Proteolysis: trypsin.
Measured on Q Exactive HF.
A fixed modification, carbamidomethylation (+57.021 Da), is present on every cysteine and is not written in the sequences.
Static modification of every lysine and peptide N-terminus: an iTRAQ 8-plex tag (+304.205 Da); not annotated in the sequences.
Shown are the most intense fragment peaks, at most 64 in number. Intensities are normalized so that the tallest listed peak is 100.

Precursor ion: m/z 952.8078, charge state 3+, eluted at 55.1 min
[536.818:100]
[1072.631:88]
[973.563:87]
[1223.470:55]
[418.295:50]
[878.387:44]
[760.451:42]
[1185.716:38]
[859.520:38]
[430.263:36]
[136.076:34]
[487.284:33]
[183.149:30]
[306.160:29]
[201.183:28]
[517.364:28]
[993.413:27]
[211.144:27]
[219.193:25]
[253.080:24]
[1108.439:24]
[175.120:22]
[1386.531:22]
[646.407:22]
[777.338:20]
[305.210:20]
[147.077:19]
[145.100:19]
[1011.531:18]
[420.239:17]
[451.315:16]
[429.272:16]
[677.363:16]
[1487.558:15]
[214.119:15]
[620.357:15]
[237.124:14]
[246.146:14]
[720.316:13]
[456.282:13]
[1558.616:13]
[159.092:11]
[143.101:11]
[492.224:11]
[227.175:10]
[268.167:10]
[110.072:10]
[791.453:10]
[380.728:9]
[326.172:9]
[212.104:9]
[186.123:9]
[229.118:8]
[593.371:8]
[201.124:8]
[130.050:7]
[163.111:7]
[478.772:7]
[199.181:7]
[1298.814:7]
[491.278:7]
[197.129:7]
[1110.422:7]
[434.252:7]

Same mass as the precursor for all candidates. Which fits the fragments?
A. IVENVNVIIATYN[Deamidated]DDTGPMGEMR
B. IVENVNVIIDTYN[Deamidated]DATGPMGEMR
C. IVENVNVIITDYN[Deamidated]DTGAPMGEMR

Answer: A
Counting the matched b and y ions gives 19 for A, 16 for B and 14 for C.

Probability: 0.99
Matched peaks:
136.08: immonium Y
175.12: y(1)
186.12: int(NV-CO)
199.18: int(II-CO)
201.12: int(VE-CO)
214.12: int(NV)
227.18: int(II)
229.12: int(VE)
305.21: intact tag
306.16: y(2)
418.30: b(1)
492.22: y(4)
517.36: b(2)
646.41: b(3)
720.32: y(6)
760.45: b(4)
777.34: y(7)
859.52: b(5)
878.39: y(8)
973.56: b(6)
993.41: y(9)
1072.63: b(7)
1108.44: y(10)
1185.72: b(8)
1223.47: y(11)
1386.53: y(12)
1558.62: y(14)